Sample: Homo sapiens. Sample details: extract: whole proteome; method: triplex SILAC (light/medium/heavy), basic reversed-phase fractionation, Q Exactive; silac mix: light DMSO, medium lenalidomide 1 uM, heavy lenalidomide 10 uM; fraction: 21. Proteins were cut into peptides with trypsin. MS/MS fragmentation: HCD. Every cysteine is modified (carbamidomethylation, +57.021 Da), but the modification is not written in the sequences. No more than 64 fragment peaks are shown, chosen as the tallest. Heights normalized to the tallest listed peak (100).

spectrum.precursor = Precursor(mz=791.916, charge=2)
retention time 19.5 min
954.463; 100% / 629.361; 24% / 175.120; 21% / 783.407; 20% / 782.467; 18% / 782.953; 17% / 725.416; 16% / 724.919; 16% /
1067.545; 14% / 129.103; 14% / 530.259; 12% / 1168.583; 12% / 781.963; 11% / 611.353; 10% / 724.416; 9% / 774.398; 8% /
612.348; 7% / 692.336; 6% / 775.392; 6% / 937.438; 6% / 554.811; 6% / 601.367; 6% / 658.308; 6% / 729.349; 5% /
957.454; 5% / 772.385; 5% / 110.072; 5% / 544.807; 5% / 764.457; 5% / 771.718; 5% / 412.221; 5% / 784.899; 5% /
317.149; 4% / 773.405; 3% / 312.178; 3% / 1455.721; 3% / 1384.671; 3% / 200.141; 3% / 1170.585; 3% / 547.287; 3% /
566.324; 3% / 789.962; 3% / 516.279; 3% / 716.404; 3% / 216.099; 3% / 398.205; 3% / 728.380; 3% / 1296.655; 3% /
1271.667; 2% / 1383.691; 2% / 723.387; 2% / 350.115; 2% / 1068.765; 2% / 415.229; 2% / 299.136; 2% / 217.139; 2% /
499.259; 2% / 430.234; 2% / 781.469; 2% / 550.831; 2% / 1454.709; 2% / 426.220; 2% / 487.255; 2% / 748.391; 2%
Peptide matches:
#1 KASQTLPQATMNHR 99%
Share of listed intensity explained: 54%
Bonds covered: 11 of 13
Protein: Centromere protein F (CENPF, P49454)
Taxon: Homo sapiens
Ion assignments:
954.463; 100% y(8) / 629.361; 24% b(6) / 175.120; 21% y(1) / 783.407; 20% prec-NH3²⁺ / 782.467; 18% unknown / 782.953; 17% unknown / 725.416; 16% unknown / 724.919; 16% unknown /
1067.545; 14% y(9) / 129.103; 14% unknown / 530.259; 12% unknown / 1168.583; 12% y(10) / 781.963; 11% unknown / 611.353; 10% b(6)-H2O / 724.416; 9% unknown / 774.398; 8% unknown /
612.348; 7% unknown / 692.336; 6% y(12)²⁺ / 775.392; 6% unknown / 937.438; 6% y(8)-NH3 / 554.811; 6% unknown / 601.367; 6% a(6) / 658.308; 6% y(5) / 729.349; 5% y(6) /
957.454; 5% unknown / 772.385; 5% unknown / 110.072; 5% H immonium / 544.807; 5% unknown / 764.457; 5% unknown / 771.718; 5% unknown / 412.221; 5% unknown / 784.899; 5% unknown /
317.149; 4% unknown / 773.405; 3% unknown / 312.178; 3% y(2) / 1455.721; 3% y(13)+i / 1384.671; 3% unknown / 200.141; 3% b(2) / 1170.585; 3% unknown / 547.287; 3% unknown /
566.324; 3% unknown / 789.962; 3% unknown / 516.279; 3% b(5) / 716.404; 3% unknown / 216.099; 3% int SQ / 398.205; 3% b(4)-NH3 / 728.380; 3% unknown / 1296.655; 3% y(11) /
1271.667; 2% unknown / 1383.691; 2% y(12) / 723.387; 2% unknown / 350.115; 2% unknown / 1068.765; 2% unknown / 415.229; 2% b(4) / 299.136; 2% unknown / 217.139; 2% unknown /
499.259; 2% b(5)-NH3 / 430.234; 2% unknown / 781.469; 2% unknown / 550.831; 2% unknown / 1454.709; 2% y(13) / 426.220; 2% y(3) / 487.255; 2% unknown / 748.391; 2% unknown